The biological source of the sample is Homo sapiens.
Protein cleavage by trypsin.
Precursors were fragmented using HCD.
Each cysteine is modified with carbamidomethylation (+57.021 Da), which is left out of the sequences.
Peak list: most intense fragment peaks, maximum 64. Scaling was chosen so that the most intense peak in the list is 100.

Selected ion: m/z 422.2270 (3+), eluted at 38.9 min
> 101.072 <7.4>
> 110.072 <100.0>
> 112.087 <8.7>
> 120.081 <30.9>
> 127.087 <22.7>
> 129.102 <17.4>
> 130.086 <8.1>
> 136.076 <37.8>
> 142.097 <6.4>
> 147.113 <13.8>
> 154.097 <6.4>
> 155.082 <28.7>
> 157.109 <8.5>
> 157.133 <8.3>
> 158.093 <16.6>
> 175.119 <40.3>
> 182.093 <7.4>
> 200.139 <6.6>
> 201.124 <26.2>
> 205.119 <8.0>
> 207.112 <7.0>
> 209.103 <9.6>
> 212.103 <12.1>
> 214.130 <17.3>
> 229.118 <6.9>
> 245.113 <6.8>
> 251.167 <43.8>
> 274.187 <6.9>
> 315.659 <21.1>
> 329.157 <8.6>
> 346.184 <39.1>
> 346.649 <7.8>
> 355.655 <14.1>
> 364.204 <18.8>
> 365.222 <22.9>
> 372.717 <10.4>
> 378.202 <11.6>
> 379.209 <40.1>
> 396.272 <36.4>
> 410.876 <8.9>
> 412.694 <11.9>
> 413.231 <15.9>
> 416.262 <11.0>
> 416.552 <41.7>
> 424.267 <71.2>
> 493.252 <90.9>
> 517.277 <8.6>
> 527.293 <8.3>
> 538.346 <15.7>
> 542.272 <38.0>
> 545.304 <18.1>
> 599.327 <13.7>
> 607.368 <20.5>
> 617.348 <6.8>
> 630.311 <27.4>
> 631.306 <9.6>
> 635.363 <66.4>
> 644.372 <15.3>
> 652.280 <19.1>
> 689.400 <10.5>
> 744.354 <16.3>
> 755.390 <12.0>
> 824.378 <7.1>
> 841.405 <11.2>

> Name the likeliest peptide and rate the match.
1) RGPLPNHFNGR [99%]

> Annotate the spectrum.
110.072 is imm. H, 493.252 is y4, 424.267 is b4, 635.363 is b6, 416.552 is parent-17^3, 175.119 is y1, 346.184 is y3, 396.272 is a4, 120.081 is imm. F, 155.082 is int GP, 630.311 is y5, 127.087 is int GP-28, 315.659 is y5^2, 607.368 is a6, 214.130 is b2, 158.093 is y1-17, 744.354 is y6, 212.103 is int PN, 755.390 is b7-17, 412.694 is y7-17^2, 378.202 is b7-17^2, 841.405 is y7, 112.087 is imm. R-17, 329.157 is y3-17, 157.109 is y1-18, 824.378 is y7-17, 617.348 is b6-18

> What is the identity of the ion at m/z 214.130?
m/z 214.130 is b2: the first 2 residues (RG), charge 1+.

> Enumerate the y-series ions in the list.
y1, y3, y4, y5, y6 and y7.

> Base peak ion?
m/z 110.072 corresponds to imm. H, i.e. the immonium ion of histidine.

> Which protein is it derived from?
Beta/gamma crystallin domain-containing protein 1 (CRYBG1, Q9Y4K1), residues 588 to 598.